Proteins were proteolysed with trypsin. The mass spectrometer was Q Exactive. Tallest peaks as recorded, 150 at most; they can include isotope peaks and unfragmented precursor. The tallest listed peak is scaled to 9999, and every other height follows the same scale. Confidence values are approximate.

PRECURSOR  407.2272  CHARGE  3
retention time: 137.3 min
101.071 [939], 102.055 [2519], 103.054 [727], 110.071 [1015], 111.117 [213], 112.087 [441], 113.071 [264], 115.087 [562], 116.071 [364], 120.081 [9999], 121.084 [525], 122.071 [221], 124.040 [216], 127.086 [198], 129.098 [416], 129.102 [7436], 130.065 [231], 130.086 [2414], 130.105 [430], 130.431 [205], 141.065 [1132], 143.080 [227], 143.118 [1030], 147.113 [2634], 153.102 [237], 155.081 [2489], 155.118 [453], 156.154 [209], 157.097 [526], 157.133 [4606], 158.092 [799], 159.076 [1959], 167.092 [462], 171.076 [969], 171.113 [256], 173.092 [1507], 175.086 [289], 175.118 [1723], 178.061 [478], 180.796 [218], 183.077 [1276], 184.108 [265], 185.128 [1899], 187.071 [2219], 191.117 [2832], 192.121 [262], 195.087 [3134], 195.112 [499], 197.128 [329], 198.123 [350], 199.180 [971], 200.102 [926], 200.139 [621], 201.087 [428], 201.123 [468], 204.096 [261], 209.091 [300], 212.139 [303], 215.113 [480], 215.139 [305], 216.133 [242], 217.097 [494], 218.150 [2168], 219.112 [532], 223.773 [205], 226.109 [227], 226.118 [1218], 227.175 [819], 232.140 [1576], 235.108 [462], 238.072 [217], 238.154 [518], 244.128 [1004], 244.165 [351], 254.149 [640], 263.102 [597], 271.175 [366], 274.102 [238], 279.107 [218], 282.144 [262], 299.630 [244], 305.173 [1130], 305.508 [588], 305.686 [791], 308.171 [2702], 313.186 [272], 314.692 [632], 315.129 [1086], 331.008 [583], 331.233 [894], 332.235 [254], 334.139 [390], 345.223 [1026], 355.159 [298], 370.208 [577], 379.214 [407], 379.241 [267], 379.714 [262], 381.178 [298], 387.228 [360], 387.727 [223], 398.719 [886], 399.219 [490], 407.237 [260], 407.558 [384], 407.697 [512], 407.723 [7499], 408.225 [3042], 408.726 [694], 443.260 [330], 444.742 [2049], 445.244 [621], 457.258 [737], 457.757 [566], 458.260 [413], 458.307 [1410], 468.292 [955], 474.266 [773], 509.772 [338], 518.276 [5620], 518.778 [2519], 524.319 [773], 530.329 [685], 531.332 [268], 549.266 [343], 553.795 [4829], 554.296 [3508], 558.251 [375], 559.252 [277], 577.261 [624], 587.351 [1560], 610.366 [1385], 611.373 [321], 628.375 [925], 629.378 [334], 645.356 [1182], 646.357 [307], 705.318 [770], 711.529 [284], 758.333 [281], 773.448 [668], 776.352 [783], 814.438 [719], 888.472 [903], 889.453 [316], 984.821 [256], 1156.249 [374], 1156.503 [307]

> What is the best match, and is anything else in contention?
LAFDKDAQIAK [confident]

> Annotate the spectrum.
147.11 = y1+ +K, 218.15 = y2+ +A, 331.23 = y3+ +I, 530.33 = y5+ +AQ, 645.36 = y6+ +D, 773.45 = y7+ +K, 387.23 = y7++, 888.47 = y8+ +D, 444.74 = y8++, 518.28 = y9++ +F, 553.80 = y10++ +A, 185.13 = b2+ +LA, 129.10 = y1-H2O+, 130.09 = y1-NH3+, 200.14 = y2-H2O+, 201.12 = y2-NH3+, 157.13 = a2+, 313.19 = int. AQI, 315.13 = int. DAQ, 334.14 = int. AFD, 101.07 = imm. Q, 120.08 = imm. F, 121.08 = imm. F 13C, 130.11 = y1-H2O+ 13C, 332.24 = y3+ 13C, 387.73 = y7++ 13C, 445.24 = y8++ 13C, 518.78 = y9++ 13C, 531.33 = y5+ 13C, 554.30 = y10++ 13C, 646.36 = y6+ 13C

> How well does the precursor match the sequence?
The calculated value is m/z 407.2276, and the resulting error is -0.9 ppm.